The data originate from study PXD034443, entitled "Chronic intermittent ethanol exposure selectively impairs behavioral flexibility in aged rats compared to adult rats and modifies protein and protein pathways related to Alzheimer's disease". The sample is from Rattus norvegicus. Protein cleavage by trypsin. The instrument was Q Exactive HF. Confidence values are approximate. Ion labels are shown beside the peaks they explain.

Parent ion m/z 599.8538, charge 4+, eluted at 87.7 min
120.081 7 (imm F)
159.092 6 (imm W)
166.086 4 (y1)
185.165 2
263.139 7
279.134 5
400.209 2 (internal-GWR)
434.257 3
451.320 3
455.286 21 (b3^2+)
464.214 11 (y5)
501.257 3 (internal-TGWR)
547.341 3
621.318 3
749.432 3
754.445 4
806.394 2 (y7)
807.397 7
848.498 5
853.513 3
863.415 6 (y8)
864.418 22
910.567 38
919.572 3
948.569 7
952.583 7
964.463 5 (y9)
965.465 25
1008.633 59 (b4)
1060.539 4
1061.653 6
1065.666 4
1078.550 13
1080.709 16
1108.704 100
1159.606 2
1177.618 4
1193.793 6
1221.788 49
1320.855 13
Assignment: [+304.2071]-K[+304.2071]GDVVIVLTGWRPGSGF, probable
Mods: a TMTpro tag on the N-terminus and a TMTpro tag on K1
Chemical formula: C99[13C]14H180N24[15N]4O28
Calculated monoisotopic mass: 2395.3873 Da
Error: -0.5 ppm
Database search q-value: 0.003
Measured neutral mass: 2395.386 Da
Order not shown by the fragments: K1-D3, V5-L8, W11-R12, P13-G16